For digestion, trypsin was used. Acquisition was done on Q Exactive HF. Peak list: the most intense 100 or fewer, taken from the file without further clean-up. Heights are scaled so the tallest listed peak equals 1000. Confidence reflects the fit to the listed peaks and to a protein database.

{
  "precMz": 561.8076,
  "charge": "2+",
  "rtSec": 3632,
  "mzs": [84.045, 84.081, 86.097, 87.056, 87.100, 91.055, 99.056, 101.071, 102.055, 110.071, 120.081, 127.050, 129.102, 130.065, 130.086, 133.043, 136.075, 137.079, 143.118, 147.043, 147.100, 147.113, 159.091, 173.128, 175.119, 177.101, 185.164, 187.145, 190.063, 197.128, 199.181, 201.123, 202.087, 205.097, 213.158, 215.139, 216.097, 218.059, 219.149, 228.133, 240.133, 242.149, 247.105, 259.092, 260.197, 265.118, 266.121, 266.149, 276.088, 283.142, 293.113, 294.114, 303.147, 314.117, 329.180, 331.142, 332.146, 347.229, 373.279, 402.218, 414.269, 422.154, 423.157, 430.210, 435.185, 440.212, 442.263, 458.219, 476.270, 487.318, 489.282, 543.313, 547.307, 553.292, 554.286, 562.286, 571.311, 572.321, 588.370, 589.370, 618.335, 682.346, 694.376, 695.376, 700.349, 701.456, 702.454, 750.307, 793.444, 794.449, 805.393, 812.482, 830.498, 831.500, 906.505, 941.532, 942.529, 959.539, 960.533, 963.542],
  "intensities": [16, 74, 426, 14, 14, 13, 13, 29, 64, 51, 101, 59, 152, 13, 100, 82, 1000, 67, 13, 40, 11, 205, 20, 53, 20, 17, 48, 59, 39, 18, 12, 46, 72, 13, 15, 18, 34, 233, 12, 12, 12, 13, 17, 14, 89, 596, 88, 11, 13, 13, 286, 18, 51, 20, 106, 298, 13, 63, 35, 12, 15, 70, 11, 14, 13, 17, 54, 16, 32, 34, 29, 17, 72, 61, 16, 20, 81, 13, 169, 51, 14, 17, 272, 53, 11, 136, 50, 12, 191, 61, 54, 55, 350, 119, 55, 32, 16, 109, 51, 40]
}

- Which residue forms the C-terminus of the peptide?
  Lysine, written K.

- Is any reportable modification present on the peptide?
  None to report.

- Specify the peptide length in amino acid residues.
  The peptide has 9 residues.

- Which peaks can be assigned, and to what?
  147.113 y1 +K | 260.197 y2 +I | 373.279 y3 +L | 487.318 y4 +N | 588.370 y5 +T | 701.456 y6 +I | 830.498 y7 +E | 959.539 y8 +E | 293.113 b2 +YE | 422.154 b3 +E | 129.102 y1-H2O | 130.086 y1-NH3 | 812.482 y7-H2O | 941.532 y8-H2O | 265.118 a2 | 553.292 precursor-NH3^2 | 187.145 internal-IT-CO | 197.128 internal-IT-H2O | 215.139 internal-IT | 216.097 internal-TN | 228.133 internal-NL | 259.092 internal-EE | 329.180 internal-ITN | 442.263 internal-ITNL | 84.045 E-H2O immonium | 84.081 K-NH3 immonium | 86.097 L/I immonium | 87.056 N immonium | 102.055 E immonium | 136.075 Y immonium | 87.100 L/I immonium 13C | 137.079 Y immonium 13C | 266.121 a2 13C | 294.114 b2 13C | 423.157 b3 13C | 589.370 y5 13C | 702.454 y6 13C | 831.500 y7 13C | 942.529 y8-H2O 13C | 960.533 y8 13C

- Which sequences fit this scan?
  YEEITNLIK (firm)
Looks chimeric with: C[+57.0215]GLVFAESIK (2+), giving 218.059 b2 | 331.142 b3 | 347.229 y3 | 430.210 b4 | 476.270 y4 | 547.307 y5 | 694.376 y6 | 793.444 y7